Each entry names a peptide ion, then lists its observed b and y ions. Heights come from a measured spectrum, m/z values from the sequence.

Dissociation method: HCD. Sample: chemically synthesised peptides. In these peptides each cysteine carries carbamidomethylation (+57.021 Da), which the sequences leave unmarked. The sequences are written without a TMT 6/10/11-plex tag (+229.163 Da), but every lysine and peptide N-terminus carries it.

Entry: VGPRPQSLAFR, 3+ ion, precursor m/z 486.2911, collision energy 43
175.119 100 y1
320.211 20 b4++
322.187 12 y2
329.239 47 b1
368.737 3 b5++
386.260 91 b2
393.224 20 y3
409.730 11 y7++
432.766 9 b6++
476.282 33 b7++
506.309 14 y4
532.824 33 b8++
536.307 6 y9++
564.817 23 y10++
568.343 34 b9++
593.341 43 y5
641.877 12 b10++
721.399 21 y6
818.452 76 y7
951.557 7 b7
1064.641 3 b8

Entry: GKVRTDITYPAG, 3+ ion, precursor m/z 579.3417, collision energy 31
244.129 68 y3
407.193 4 y4
558.351 15 b6++
614.893 4 b7++
665.416 33 b8++
746.948 100 b9++

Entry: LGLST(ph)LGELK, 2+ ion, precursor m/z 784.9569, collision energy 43
343.254 62 b1
376.276 77 y1
400.276 100 b2
489.360 51 y2
513.360 57 b3
600.392 26 b4
618.402 12 y3
675.424 38 y4
788.508 21 y5